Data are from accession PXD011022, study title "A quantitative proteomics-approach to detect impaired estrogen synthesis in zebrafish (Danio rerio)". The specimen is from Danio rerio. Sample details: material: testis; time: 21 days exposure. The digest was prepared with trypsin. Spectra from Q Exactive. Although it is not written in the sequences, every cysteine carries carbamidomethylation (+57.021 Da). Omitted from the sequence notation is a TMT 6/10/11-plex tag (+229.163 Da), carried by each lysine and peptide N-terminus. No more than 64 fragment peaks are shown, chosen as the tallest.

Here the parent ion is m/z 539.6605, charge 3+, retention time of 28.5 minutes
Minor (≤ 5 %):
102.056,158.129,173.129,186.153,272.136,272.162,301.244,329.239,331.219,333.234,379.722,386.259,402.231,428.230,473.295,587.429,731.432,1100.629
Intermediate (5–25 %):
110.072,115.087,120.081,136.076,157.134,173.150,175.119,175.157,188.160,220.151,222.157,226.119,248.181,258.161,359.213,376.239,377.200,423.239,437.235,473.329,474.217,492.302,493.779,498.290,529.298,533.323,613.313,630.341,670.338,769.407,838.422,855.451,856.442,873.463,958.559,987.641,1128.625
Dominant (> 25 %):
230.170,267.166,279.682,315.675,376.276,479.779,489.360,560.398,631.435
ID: ERN[Deamidated]GVSLAALK, probability 99%
Chemical formula: C65[13C]8H127N17[15N]2O21
Precursor error: -4.1 ppm
Explained intensity: 60%
Precursor neutral mass: 1615.960 Da
Residues whose order the peaks leave open: G4-S6
Matched peaks: {"230.170": "cleaved tag", "376.276": "y1", "315.675": "b3 2+", "489.360": "y2", "631.435": "y4", "560.398": "y3", "258.161": "b2 2+", "987.641": "y8", "359.213": "b1", "670.338": "b4-NH3", "630.341": "b3", "493.779": "b7 2+", "873.463": "b6", "769.407": "b5-NH3", "437.235": "b6 2+", "855.451": "b6-H2O", "856.442": "b6-NH3", "498.290": "b2-NH3", "529.298": "b8 2+", "613.313": "b3-NH3", "1128.625": "b9", "1100.629": "a9", "428.230": "b6-H2O 2+", "272.136": "int(RN[Deamidated])", "331.219": "a1", "102.056": "immonium E", "272.162": "int(SLA)"}